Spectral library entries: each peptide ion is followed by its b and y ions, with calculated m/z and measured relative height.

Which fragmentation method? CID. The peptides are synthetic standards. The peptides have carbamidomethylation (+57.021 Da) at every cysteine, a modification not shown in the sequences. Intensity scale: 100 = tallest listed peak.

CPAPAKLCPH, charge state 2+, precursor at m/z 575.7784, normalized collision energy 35
253.130	21	y2+
258.091	14	b2+
313.160	3	b6++
329.128	67	b3+
363.192	7	y6++
411.718	22	y7++
413.160	10	y3+
426.181	4	b4+
447.237	81	y8++
449.717	10	b8++
495.763	22	y9++
497.218	6	b5+
498.244	37	b9++
526.244	19	y4+
625.313	2	b6+
654.339	12	y5+
725.376	6	y6+
738.397	5	b7+
822.429	100	y7+
893.466	24	y8+
898.427	27	b8+
990.519	1	y9+
995.480	7	b9+

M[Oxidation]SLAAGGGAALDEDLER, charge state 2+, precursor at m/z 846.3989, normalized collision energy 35
304.162	4	y2+
348.159	18	b3+
417.246	6	y3+
419.196	8	b4+
490.233	11	b5+
516.254	4	y9++
532.273	10	y4+
547.254	8	b6+
573.275	3	y11++
604.276	9	b7+
637.305	4	y13++
661.297	22	b8+
661.315	22	y5+
672.823	6	y14++
729.365	16	y15++
732.334	24	b9+
772.881	6	y16++
776.342	48	y6+
803.372	28	b10+
889.426	40	y7+
916.456	19	b11+
960.463	62	y8+
1031.483	26	b12+
1031.500	26	y9+
1088.522	35	y10+
1145.543	34	y11+
1160.525	8	b13+
1202.565	100	y12+
1273.602	71	y13+
1275.552	8	b14+
1344.639	42	y14+
1388.636	3	b15+
1457.723	5	y15+
1517.679	8	b16+
1544.755	2	y16+

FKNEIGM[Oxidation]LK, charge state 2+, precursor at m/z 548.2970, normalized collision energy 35
260.132	2	b4++
260.197	2	y2+
276.171	23	b2+
289.173	1	y5++
345.184	1	b6++
390.214	7	b3+
407.232	2	y3+
410.715	1	y7++
418.702	1	b7++
464.254	21	y4+
474.763	21	y8++
475.244	21	b8++
519.256	8	b4+
577.338	18	y5+
632.340	10	b5+
689.362	2	b6+
706.380	16	y6+
820.423	100	y7+
836.397	3	b7+
948.518	1	y8+
949.481	6	b8+

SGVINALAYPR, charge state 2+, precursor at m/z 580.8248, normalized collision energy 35
175.119	2	y1+
244.129	18	b3+
272.172	41	y2+
310.182	1	y5++
345.700	1	y6++
357.213	10	b4+
402.722	1	y7++
435.235	100	y3+
459.264	10	y8++
471.256	6	b5+
506.272	59	y4+
508.798	5	y9++
537.309	1	y10++
542.293	18	b6+
619.356	50	y5+
655.377	19	b7+
690.393	26	y6+
726.414	46	b8+
804.436	59	y7+
889.478	34	b9+
917.520	28	y8+
986.531	2	b10+
1016.589	1	y9+

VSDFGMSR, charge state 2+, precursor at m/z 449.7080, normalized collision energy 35
175.119	5	y1+
187.108	25	b2+
262.151	9	y2+
299.144	1	y5++
302.135	21	b3+
356.658	3	y6++
393.191	10	y3+
400.174	4	y7++
450.213	1	y4+
506.225	5	b5+
597.281	40	y5+
637.265	6	b6+
712.308	100	y6+
724.297	2	b7+
799.340	36	y7+

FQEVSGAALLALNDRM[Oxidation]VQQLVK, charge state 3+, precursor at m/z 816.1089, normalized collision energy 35
244.166	1	y4++
246.181	1	y2+
276.134	7	b2+
359.265	1	y3+
405.177	5	b3+
431.247	1	y7++
487.324	1	y4+
504.245	4	b4+
509.297	1	y8++
566.811	1	y9++
591.277	2	b5+
615.382	1	y5+
623.832	1	y10++
648.299	1	b6+
680.374	2	y11++
714.451	1	y6+
715.893	4	y12++
719.336	1	b7+
772.435	4	y13++
790.373	1	b8+
793.420	1	b15++
828.977	3	y14++
861.486	1	y7+
864.495	6	y15++
866.938	1	b16++
900.014	4	y16++
903.457	1	b9+
916.472	1	b17++
928.525	22	y17++
972.041	51	y18++
1016.541	1	b10+
1017.587	1	y8+
1021.575	33	y19++
1044.531	1	b19++
1086.096	100	y20++
1101.073	1	b20++
1132.614	1	y9+
1150.126	1	y21++
1150.607	1	b21++
1200.662	1	b12+
1246.657	1	y10+
1314.705	1	b13+
1359.741	1	y11+
1429.732	1	b14+
1430.778	1	y12+
1799.021	1	y16+

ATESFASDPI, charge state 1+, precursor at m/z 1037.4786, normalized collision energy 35
302.135	1	b3+
344.182	1	y3+
389.167	1	b4+
431.214	1	y4+
502.251	2	y5+
536.235	5	b5+
607.272	14	b6+
649.319	4	y6+
694.304	5	b7+
736.351	3	y7+
809.331	100	b8+
865.394	1	y8+
906.384	2	b9+
966.441	1	y9+

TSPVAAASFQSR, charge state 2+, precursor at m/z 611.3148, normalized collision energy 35
175.119	1	y1+
189.087	1	b2+
262.151	2	y2+
286.140	1	b3+
348.177	1	y6++
385.208	2	b4+
390.210	4	y3+
419.214	1	y8++
456.245	5	b5+
468.749	1	y9++
517.275	100	y10++
527.282	7	b6+
537.278	8	y4+
598.320	7	b7+
624.310	16	y5+
685.352	4	b8+
695.347	12	y6+
766.384	11	y7+
832.420	2	b9+
837.421	8	y8+
936.490	1	y9+
960.479	4	b10+
1033.542	3	y10+
1047.510	1	b11+
1120.575	1	y11+

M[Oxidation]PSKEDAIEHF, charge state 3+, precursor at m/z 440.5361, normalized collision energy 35
166.086	20	y1+
216.598	2	y3++
230.615	1	b4++
245.095	9	b2+
273.140	28	y4++
295.136	3	b5++
303.145	9	y2+
308.658	4	y5++
332.127	1	b3+
352.650	17	b6++
366.172	2	y6++
388.168	13	b7++
430.693	30	y7++
432.188	75	y3+
460.222	3	b4+
494.740	4	y8++
509.232	6	b9++
538.256	30	y9++
545.272	75	y4+
577.761	81	b10++
586.783	100	y10++
589.265	3	b5+
616.309	20	y5+
704.292	1	b6+
731.336	3	y6+
775.329	6	b7+
860.378	1	y7+
888.413	1	b8+
988.473	1	y8+
1017.456	2	b9+
1075.505	1	y9+

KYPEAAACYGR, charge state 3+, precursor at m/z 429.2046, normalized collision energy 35
175.119	3	y1+
195.113	1	b3++
198.106	4	y3++
232.140	16	y2+
259.634	2	b4++
278.121	29	y4++
292.166	4	b2+
295.153	9	b5++
313.639	61	y5++
330.671	65	b6++
349.158	22	y6++
366.190	100	b7++
384.677	7	y7++
389.218	2	b3+
395.204	54	y3+
446.205	52	b8++
449.198	1	y8++
497.724	10	y9++
518.261	7	b4+
527.737	21	b9++
555.234	84	y4+
556.247	26	b10++
589.298	33	b5+
626.271	44	y5+
660.335	54	b6+
697.309	4	y6+
731.372	12	b7+
768.346	1	y7+
891.403	2	b8+